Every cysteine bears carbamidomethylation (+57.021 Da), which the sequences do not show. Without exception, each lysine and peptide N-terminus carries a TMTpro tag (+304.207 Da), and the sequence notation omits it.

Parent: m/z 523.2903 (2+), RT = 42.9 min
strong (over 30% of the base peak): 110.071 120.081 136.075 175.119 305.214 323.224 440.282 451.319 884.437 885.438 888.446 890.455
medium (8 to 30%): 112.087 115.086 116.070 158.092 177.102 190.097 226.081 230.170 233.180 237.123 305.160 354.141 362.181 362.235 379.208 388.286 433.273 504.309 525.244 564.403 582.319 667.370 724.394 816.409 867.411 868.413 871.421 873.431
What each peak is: y(1) (175.12) | immonium Y (136.08) | immonium F (120.08) | whole tag (305.21) | b(5) (724.39) | b(3) (504.31) | y(1)-NH3 (158.09) | b(4) (667.37) | immonium R-NH3 (112.09) | b(2) (433.27) | y(3)-NH3 (362.18) | y(2)-NH3 (305.16) | y(4)-NH3 (525.24) | y(3) (379.21) | b(1) (362.24)
Shortlist:
  GAAYGFR, probability 99%
Modifications: only the fixed ones
Elemental formula: C42[13C]7H73N11[15N]2O12
Bonds covered: 6 of 6
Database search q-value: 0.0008
Protein: Formin-like protein 1 (FMNL1, O95466)
Taxon: Homo sapiens
Residues the ladder does not order: none

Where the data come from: The sample originates from Homo sapiens. The proteins had been digested by trypsin. Instrument: Orbitrap Exploris 480; fragmentation: HCD.